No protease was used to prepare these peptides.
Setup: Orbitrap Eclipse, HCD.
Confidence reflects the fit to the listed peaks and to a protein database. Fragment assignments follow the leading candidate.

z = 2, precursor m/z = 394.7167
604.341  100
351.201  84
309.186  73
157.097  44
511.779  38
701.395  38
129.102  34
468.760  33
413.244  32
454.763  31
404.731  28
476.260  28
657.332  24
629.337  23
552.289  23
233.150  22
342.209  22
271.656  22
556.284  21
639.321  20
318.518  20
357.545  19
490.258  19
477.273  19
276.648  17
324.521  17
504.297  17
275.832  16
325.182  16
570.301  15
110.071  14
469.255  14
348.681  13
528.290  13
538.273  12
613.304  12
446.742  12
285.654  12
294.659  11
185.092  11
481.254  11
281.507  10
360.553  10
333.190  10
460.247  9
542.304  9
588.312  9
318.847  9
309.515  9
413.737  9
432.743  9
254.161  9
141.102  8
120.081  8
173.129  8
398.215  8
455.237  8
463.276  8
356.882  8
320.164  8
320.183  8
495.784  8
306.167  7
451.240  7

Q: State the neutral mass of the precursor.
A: Multiplying (m/z − 1.00728) by 2 gives a neutral mass of 787.419 Da.

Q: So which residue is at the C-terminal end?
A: The residue is leucine or isoleucine (L/I).

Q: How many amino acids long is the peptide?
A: 8 residues long.

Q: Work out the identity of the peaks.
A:
y6	604.34
y7++	351.20
a2	157.10
y7	701.40
b7	657.33
a7	629.34
y2	233.15
b6	556.28
b7-H2O	639.32
int. PGRGTT	570.30
int. PGRGT	469.26
a6	528.29
b6-H2O	538.27
b2	185.09
b4	398.22
b5	455.24
b7-H2O++	320.16

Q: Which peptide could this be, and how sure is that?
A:
1. SPGRGTTL, probability 98%

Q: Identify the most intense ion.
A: The peak at m/z 604.341 belongs to y6, i.e. the last 6 residues (GRGTTL), charge 1+.

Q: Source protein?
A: Zinc finger protein 687 (ZNF687, Q8N1G0), residues 1057 to 1064.

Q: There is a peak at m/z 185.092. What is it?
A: You are looking at b2 at m/z 185.092, which corresponds to the first 2 residues (SP), charge 1+.

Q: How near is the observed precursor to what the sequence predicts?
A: A theoretical m/z of 394.7167 puts the error at 0.0 ppm.